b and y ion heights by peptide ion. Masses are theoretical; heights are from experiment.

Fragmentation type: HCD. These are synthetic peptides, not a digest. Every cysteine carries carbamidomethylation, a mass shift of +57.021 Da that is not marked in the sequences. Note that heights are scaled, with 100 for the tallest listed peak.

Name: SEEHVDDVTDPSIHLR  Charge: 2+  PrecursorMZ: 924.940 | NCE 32
175.119	9% (y1)
217.082	3% (b2)
288.203	4% (y2)
425.262	8% (y3)
456.191	3% (b8++)
483.183	37% (b4)
538.346	2% (y4)
582.252	22% (b5)
625.378	1% (y5)
697.279	10% (b6)
722.431	100% (y6)
752.381	13% (y13++)
812.306	14% (b7)
816.902	4% (y14++)
837.458	7% (y7)
911.374	9% (b8)
938.505	13% (y8)
1012.422	2% (b9)
1037.574	9% (y9)
1127.449	20% (b10)
1152.601	10% (y10)
1267.628	30% (y11)
1366.696	17% (y12)

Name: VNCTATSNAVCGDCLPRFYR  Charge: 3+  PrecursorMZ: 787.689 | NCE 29
175.119	8% (y1)
214.119	36% (b2)
374.149	21% (b3)
506.263	17% (y7++)
546.234	3% (b5)
592.287	7% (y9++)
672.303	22% (y10++)
721.837	22% (y11++)
757.356	20% (y12++)
814.377	30% (y13++)
857.893	64% (y14++)
908.417	100% (y15++)
943.935	98% (y16++)
994.459	91% (y17++)
1011.519	11% (y7)
1074.475	62% (y18++)
1131.496	14% (y19++)

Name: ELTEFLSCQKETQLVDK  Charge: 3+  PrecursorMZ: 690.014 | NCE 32
147.113	57% (y1)
243.134	25% (b2)
262.140	65% (y2)
344.182	6% (b3)
361.208	30% (y3)
474.292	16% (y4)
624.816	16% (y10++)
668.332	100% (y11++)
703.398	20% (y6)
724.874	69% (y12++)
798.409	93% (y13++)
832.441	24% (y7)
854.417	12% (b14++)
862.930	32% (y14++)
913.454	50% (y15++)
960.536	18% (y8)
1088.595	11% (y9)
1248.625	10% (y10)
1335.657	19% (y11)

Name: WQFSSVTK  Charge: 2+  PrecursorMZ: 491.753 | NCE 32
147.113	18% (y1)
248.160	46% (y2)
315.145	18% (b2)
347.229	12% (y3)
434.261	12% (y4)
521.293	36% (y5)
668.361	100% (y6)
796.420	40% (y7)

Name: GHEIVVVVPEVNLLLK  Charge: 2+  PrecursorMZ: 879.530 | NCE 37
147.113	4% (y1)
195.088	62% (b2)
260.197	6% (y2)
324.130	100% (b3)
373.281	4% (y3)
437.214	33% (b4)
486.365	4% (y4)
536.283	25% (b5)
600.408	6% (y5)
635.351	15% (b6)
699.476	3% (y6)
734.420	10% (b7)
833.488	6% (b8)
925.572	15% (y8)
1024.640	4% (y9)
1123.708	3% (y10)
1222.777	3% (y11)
1321.845	2% (y12)

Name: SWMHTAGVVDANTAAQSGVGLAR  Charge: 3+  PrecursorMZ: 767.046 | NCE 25
175.119	7% (y1)
246.156	8% (y2)
359.240	5% (y3)
394.225	8% (y8++)
416.262	33% (y4)
515.330	6% (y5)
542.748	19% (b10++)
572.352	46% (y6)
578.266	6% (b11++)
635.288	8% (b12++)
659.383	73% (y7)
685.812	51% (b13++)
714.303	6% (b6)
721.330	9% (b14++)
756.849	8% (b15++)
771.324	8% (b7)
787.442	85% (y8)
820.878	6% (b16++)
858.479	100% (y9)
864.394	20% (b17++)
870.393	38% (b8)
929.516	57% (y10)
969.461	19% (b9)
1030.564	19% (y11)
1084.488	9% (b10)
1155.525	21% (b11)
1269.568	9% (b12)

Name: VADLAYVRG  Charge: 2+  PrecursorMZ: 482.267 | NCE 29
171.113	44% (b2)
232.140	4% (y2)
286.140	52% (b3)
331.209	10% (y3)
339.700	1% (y6++)
399.224	6% (b4)
444.751	3% (b8++)
470.261	4% (b5)
494.272	48% (y4)
565.309	81% (y5)
678.393	34% (y6)
793.420	100% (y7)
864.457	40% (y8)

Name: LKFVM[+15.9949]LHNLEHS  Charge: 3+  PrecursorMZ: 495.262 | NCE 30
106.050	18% (y1)
242.186	19% (b2)
243.109	25% (y2)
368.672	7% (y6++)
372.151	5% (y3)
389.255	5% (b3)
425.214	4% (y7++)
485.235	5% (y4)
498.732	22% (y8++)
500.276	5% (b8++)
548.266	22% (y9++)
599.278	17% (y5)
621.339	7% (b10++)
621.800	100% (y10++)
635.359	2% (b5)
685.848	25% (y11++)
736.337	15% (y6)
849.421	10% (y7)
996.457	9% (y8)

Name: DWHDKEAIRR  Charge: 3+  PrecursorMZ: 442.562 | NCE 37
175.119	64% (y1)
222.656	2% (y3++)
258.174	29% (y4++)
302.114	4% (b2)
322.696	5% (y5++)
331.220	4% (y2)
386.743	98% (y6++)
439.172	8% (b3)
444.257	99% (y7++)
512.786	100% (y8++)
515.341	9% (y4)
554.199	3% (b4)
644.384	6% (y5)
772.479	8% (y6)
887.506	5% (y7)

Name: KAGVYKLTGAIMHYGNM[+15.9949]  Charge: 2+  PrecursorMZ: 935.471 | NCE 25
166.053	36% (y1)
356.229	42% (b4)
500.181	60% (y4)
519.293	38% (b5)
637.240	44% (y5)
647.388	40% (b6)
685.884	31% (b13++)
760.472	49% (b7)
767.416	96% (b14++)
768.280	51% (y6)
795.927	29% (b15++)
835.905	31% (y15++)
852.948	100% (b16++)
861.519	44% (b8)
871.424	98% (y16++)
881.364	16% (y7)
989.578	27% (b10)
1009.423	33% (y9)
1102.662	44% (b11)
1110.471	53% (y10)
1223.555	29% (y11)
1233.702	42% (b12)
1351.650	20% (y12)
1370.761	31% (b13)

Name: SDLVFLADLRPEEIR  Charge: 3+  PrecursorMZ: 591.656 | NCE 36
175.119	20% (y1)
203.066	23% (b2)
288.203	54% (y2)
316.150	39% (b3)
322.174	2% (y5++)
400.225	3% (y6++)
415.219	4% (b4)
417.246	6% (y3)
456.767	95% (y7++)
514.280	5% (y8++)
546.288	2% (y4)
549.799	11% (y9++)
606.341	23% (y10++)
643.341	26% (y5)
679.875	100% (y11++)
729.409	39% (y12++)
785.951	13% (y13++)
843.465	2% (y14++)
912.526	1% (y7)